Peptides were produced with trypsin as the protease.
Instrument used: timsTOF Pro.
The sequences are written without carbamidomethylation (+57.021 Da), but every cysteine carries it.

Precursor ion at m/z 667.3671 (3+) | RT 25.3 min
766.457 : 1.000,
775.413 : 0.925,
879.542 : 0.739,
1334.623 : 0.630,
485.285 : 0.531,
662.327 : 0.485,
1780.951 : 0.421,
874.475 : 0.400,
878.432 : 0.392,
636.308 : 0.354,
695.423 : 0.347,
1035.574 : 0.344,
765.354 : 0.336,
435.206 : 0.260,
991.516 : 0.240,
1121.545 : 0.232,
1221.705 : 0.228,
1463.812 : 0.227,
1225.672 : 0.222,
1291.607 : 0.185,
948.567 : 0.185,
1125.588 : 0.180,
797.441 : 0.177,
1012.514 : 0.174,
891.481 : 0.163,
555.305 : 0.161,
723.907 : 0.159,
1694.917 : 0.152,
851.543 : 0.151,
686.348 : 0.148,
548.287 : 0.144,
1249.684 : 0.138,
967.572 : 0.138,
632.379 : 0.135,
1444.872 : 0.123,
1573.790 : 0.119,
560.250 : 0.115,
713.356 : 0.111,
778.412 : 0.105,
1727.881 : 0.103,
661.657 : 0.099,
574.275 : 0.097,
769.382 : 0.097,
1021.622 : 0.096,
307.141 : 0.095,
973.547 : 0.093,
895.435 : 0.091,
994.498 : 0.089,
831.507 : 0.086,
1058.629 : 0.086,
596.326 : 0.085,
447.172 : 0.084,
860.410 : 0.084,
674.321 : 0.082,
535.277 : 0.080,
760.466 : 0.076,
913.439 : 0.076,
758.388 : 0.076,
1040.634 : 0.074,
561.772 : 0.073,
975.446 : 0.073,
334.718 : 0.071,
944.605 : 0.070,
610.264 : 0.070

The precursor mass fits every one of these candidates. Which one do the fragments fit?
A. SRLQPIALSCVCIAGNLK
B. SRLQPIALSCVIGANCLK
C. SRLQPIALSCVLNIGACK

C
Matched ions (b and y): 8 for A, 9 for B and 12 for C.

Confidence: high
Fragment ions: y2 = 307.141 | y4 = 435.206 | b4 = 485.285 | y5 = 548.287 | y6 = 662.327 | b6 = 695.423 | y7-NH3 = 758.388 | b7 = 766.457 | y7 = 775.413 | a8 = 851.543 | y8 = 874.475 | b8 = 879.542 | b9-H2O = 948.567 | y10 = 1121.545 | b11 = 1225.672
Probable second peptide in the scan: KDPELWGSVLLESNPYR, 3+, precursor 668.35. Ions: y5 = 636.308 | y6 = 765.354 | y7 = 878.432 | b8 = 913.439 | y8 = 991.516 | b9 = 1012.514 | b10 = 1125.588